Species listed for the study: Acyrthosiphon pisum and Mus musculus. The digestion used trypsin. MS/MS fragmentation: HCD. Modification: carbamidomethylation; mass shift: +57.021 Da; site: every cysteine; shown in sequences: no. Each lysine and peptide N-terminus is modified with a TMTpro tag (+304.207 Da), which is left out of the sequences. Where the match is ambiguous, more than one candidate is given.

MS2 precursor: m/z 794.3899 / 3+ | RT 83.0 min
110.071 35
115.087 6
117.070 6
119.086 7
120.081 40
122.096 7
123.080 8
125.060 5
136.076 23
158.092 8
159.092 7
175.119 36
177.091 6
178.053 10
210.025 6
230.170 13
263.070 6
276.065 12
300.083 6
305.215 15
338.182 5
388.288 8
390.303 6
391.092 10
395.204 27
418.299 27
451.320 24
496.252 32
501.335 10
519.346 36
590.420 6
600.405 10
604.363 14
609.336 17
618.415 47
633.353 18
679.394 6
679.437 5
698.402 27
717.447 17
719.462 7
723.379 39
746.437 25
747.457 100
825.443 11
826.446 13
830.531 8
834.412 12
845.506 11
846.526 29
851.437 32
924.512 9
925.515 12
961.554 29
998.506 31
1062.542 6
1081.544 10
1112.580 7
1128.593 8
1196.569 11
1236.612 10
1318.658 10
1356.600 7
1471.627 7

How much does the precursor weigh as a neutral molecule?
In daltons, 2380.148, from (m/z − 1.00728) × 3.

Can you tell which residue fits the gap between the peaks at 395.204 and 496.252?
The residue mass of threonine (T) is 101.048, which matches the gap of 101.048.

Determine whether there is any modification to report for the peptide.
Yes, the peptide carries oxidation on M9.

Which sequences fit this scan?
LTVEVDCDM(+15.99)FQNLTGYR - secure, 99%

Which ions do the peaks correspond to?
y1 at 175.119, y2 at 338.182, y3 at 395.204, y4 at 496.252, y5 at 609.336, y6 at 723.379, y7 at 851.437, y8 at 998.506, b1 at 418.299, b2 at 519.346, b3 at 618.415, b4 at 747.457, b5 at 846.526, b6 at 961.554, b8 at 1236.612, y1-NH3 at 158.092, y7-NH3 at 834.412, y9-CH4SO at 1081.544, y10-CH4SO at 1196.569, y11-CH4SO at 1356.600, y12-CH4SO at 1471.627, b2-H2O at 501.335, b3-H2O at 600.405, a1 at 390.303, a3 at 590.420, a4 at 719.462, internal DM(+15.99) at 263.070, internal DC at 276.065, internal DCD at 391.092, Imm-F at 120.081, Imm-Y at 136.076, whole tag at 305.215

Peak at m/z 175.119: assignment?
m/z 175.119, ion y1, the last residue (R), charge 1+.

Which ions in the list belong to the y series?
y1, y2, y3, y4, y5, y6, y7 and y8.